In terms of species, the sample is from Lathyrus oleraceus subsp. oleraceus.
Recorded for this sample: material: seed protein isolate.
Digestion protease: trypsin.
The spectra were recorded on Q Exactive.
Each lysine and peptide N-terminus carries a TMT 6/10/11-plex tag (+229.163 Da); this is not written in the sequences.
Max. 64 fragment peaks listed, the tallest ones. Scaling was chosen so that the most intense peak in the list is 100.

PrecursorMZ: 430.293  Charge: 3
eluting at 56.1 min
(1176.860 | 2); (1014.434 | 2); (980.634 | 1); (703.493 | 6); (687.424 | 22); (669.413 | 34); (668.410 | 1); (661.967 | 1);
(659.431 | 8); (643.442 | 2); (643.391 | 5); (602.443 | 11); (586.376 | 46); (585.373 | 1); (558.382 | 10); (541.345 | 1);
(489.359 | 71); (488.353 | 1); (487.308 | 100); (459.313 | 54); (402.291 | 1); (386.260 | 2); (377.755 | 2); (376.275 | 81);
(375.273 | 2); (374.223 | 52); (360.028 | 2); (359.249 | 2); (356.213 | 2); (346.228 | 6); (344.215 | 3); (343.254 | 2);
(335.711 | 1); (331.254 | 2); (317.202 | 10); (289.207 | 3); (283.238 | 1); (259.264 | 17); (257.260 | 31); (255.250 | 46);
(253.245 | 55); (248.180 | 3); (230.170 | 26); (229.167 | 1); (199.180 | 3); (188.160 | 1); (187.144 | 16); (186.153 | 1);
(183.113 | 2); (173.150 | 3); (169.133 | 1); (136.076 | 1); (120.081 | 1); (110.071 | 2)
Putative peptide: SGIVTIIK [99%]
Molecular formula: C54[13C]8H111N11[15N]2O15 | Share of listed intensity explained: 71% | Cleavages seen: 7 of 7 | Organism: Pisum sativum | Measured neutral mass: 1287.857 Da | Stretches of unproven order: none
Peak assignments: whole tag 230.170 | a1 289.207 | b1 317.202 | a2 346.228 | b2-H2O 356.213 | y1-NH3 359.249 | b2 374.223 | y1 376.275 | a3 459.313 | b3 487.308 | y2 489.359 | a4 558.382 | b4 586.376 | y3 602.443 | a5 659.431 | b5-H2O 669.413 | b5 687.424 | y4 703.493